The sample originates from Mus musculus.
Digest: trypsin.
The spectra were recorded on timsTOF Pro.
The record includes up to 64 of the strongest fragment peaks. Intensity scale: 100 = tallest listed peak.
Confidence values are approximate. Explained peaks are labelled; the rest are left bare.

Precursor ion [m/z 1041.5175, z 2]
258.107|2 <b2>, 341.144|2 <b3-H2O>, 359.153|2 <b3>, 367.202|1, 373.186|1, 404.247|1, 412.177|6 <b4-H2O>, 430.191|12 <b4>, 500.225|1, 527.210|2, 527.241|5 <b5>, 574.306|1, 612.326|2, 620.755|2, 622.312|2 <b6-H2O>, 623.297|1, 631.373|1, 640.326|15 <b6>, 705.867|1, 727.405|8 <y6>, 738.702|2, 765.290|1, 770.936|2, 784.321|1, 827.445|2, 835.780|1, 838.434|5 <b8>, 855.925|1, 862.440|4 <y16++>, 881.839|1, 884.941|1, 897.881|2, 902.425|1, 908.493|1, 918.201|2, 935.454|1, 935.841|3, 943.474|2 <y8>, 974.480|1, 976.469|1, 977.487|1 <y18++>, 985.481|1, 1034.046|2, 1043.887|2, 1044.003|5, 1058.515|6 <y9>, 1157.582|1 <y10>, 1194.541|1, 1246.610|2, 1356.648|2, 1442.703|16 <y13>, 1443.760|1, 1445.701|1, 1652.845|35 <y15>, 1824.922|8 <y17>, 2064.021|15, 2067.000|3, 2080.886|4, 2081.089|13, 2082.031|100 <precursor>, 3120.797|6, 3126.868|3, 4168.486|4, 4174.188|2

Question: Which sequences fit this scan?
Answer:
#1 (+57.02)-AETAPLPTSVDDTPEVLNR (prob. 85%)

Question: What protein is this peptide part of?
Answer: Phosphatidate cytidylyltransferase 2 (Cds2, Q99L43), residues 38 to 56.

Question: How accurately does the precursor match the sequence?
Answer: The expected m/z is 1041.5211, making the error -3.5 ppm.

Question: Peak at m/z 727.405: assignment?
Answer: The peak at m/z 727.405 is assigned to y6, which represents the last 6 residues (PEVLNR), charge 1+.